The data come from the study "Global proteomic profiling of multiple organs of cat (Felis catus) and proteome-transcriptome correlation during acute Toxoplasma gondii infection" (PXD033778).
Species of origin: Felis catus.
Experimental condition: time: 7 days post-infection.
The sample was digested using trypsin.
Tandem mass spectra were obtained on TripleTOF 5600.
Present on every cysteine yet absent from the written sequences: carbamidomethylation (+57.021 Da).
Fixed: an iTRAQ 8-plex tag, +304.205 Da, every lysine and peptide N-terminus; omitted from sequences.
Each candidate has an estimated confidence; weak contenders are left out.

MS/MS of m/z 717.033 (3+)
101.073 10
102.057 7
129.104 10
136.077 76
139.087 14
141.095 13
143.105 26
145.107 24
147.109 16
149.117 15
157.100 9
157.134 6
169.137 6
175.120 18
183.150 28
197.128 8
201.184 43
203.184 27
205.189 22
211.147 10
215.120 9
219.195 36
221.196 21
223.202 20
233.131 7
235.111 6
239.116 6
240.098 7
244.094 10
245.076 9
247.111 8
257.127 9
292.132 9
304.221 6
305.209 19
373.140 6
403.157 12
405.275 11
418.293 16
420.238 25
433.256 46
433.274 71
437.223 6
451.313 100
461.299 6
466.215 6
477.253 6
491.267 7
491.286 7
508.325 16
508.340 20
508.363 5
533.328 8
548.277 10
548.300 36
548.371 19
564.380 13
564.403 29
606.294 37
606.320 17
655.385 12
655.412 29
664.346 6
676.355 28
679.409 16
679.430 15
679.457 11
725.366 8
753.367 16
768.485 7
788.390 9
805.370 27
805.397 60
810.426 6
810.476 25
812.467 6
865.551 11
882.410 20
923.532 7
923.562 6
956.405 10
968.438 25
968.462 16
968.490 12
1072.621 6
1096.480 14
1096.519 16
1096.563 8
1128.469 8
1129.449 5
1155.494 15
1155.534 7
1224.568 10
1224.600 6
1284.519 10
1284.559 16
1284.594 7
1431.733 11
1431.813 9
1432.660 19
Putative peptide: DADFEGTDEPIFGK
Match probability: 99%
Formula: C82[13C]14H145N21[15N]2O32 | Share of listed intensity explained: 24% | Species: Felis catus
Fragment assignments: y1 = 451.31; y2 = 508.34; y3 = 655.41; y4 = 768.49; y5 = 865.55; y5^2+ = 433.27; b1 = 420.24; b2 = 491.27; b3 = 606.29; b4 = 753.37; b5 = 882.41; b8 = 1155.49; b9 = 1284.56; whole tag = 305.21